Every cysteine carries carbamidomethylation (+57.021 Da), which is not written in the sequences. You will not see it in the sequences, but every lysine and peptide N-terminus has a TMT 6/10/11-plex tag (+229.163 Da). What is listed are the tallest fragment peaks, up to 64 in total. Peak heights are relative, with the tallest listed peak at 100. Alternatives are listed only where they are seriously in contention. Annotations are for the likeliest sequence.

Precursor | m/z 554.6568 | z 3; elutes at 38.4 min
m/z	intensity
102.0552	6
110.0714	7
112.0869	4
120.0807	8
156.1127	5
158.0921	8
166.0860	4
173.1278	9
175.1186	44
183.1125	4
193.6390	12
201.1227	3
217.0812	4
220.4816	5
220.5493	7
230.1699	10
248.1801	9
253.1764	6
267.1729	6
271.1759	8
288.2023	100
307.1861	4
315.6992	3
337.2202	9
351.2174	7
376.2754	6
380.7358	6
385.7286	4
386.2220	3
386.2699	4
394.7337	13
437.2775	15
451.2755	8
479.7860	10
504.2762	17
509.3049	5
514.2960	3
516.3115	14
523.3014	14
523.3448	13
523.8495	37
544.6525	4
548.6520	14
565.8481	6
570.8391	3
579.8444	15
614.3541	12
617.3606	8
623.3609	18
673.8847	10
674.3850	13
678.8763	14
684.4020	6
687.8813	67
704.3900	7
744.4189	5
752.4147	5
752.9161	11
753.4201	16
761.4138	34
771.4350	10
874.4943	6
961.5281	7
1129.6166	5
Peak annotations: y(1) (175.1186), y(2) (288.2023), y(4) (504.2762), y(5) (617.3606), y(6) (704.3900), y(7) (761.4138), y(8) (874.4943), y(9) (961.5281), y(11) (1129.6166), b(1) (386.2699), b(1)++ (193.6390), b(2)++ (267.1729), b(3)++ (315.6992), b(4)++ (351.2174), b(5)++ (394.7337), b(6)++ (451.2755), b(7)++ (479.7860), b(8)++ (523.3014), b(9)++ (579.8444), b(10)++ (623.3609), b(11)++ (687.8813), b(12)++ (744.4189), y(1)-NH3 (158.0921), y(2)-NH3 (271.1759), b(2)-NH3 (516.3115), b(3)-NH3++ (307.1861), b(4)-NH3 (684.4020), b(5)-NH3 (771.4350), b(5)-H2O++ (385.7286), b(5)-NH3++ (386.2220), b(8)-H2O++ (514.2960), b(9)-H2O++ (570.8391), b(10)-H2O++ (614.3541), b(11)-H2O++ (678.8763), p-H2O+++ (548.6520), internal SL-CO (173.1278), internal SL-H2O (183.1125), internal SL (201.1227), internal SE (217.0812), Imm-E (102.0552), Imm-R-NH3 (112.0869), Imm-F (120.0807), cleaved tag (230.1699)
ID: RFPASLGSLSEIR - 0.99
Monoisotopic mass: 1660.9463 Da
Intensity explained: 74%
Bonds covered: 12 of 12
Measured neutral mass: 1660.949 Da
Order taken from the database: none

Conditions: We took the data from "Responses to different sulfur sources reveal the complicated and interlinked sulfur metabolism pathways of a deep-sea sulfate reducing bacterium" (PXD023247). Sample source (organism): Oceanidesulfovibrio marinus. Enzyme: trypsin. MS2 spectra: HCD, acquired on Q Exactive Plus.